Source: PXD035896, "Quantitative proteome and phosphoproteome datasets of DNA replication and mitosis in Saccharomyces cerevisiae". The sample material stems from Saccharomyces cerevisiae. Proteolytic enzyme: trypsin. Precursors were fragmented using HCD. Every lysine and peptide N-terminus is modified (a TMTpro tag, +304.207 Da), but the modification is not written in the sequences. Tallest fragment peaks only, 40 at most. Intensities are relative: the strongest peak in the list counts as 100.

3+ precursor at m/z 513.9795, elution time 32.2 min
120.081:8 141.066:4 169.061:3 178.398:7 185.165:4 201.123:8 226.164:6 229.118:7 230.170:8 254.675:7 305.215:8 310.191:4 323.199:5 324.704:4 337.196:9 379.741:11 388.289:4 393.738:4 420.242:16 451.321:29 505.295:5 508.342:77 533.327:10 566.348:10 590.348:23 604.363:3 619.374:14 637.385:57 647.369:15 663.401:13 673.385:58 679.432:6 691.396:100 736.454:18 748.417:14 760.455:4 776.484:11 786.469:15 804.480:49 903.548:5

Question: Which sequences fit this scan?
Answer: {"DLGTIVEGK": 0.99}

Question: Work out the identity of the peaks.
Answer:
201.123	internal VE-CO
226.164	y1++
229.118	internal VE
254.675	y2++
305.215	intact tag
310.191	y3-H2O++
420.242	b1+
451.321	y1+
508.342	y2+
533.327	b2+
590.348	b3+
619.374	y3-H2O+
637.385	y3+
663.401	a4+
673.385	b4-H2O+
691.396	b4+
736.454	y4+
776.484	a5+
786.469	b5-H2O+
804.480	b5+
903.548	b6+

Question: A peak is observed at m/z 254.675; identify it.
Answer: Assignment for m/z 254.675: y2++, i.e. the last 2 residues (GK), charge 2+.

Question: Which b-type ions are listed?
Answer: b1, b2, b3, b4, b5 and b6.

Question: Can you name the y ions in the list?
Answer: y1, y2, y3 and y4.